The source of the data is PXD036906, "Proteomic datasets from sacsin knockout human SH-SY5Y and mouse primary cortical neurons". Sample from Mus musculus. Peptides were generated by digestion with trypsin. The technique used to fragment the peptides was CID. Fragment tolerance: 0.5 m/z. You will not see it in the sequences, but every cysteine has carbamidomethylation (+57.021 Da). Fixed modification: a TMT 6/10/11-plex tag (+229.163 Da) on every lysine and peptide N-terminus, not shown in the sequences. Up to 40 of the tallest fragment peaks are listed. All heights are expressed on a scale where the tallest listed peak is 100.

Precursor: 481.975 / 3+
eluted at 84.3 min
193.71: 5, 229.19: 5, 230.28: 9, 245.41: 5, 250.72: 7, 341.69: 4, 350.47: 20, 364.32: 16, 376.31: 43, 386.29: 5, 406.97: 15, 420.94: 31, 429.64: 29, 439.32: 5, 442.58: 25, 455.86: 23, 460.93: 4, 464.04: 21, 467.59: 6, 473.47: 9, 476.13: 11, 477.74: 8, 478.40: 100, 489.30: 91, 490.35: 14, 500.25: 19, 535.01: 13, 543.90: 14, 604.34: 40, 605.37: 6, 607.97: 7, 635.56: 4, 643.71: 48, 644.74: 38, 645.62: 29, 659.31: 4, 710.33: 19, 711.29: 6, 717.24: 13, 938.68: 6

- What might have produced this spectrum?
  RMPLLDIK
Probability correct: 85%
Alternatives: MPLRLDIK (10%)

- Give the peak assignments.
  376.31 y_1 | 489.30 y_2 | 245.41 y_2²⁺ | 604.34 y_3 | 717.24 y_4 | 464.04 y_6²⁺ | 386.29 b_1 | 193.71 b_1²⁺ | 364.32 b_4²⁺ | 420.94 b_5²⁺ | 478.40 b_6²⁺ | 535.01 b_7²⁺ | 350.47 y_4-H2O²⁺ | 406.97 y_5-H2O²⁺ | 500.25 b_2-NH3 | 476.13 p-H2O³⁺ | 490.35 y_2 M+1 | 605.37 y_3 M+1

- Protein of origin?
  Small integral membrane protein 29 (Smim29, Q8R043), residues 94 to 101.

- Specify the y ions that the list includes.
  y1, y2, y3, y4 and y6.

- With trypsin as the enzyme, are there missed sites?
  1 found, after R1.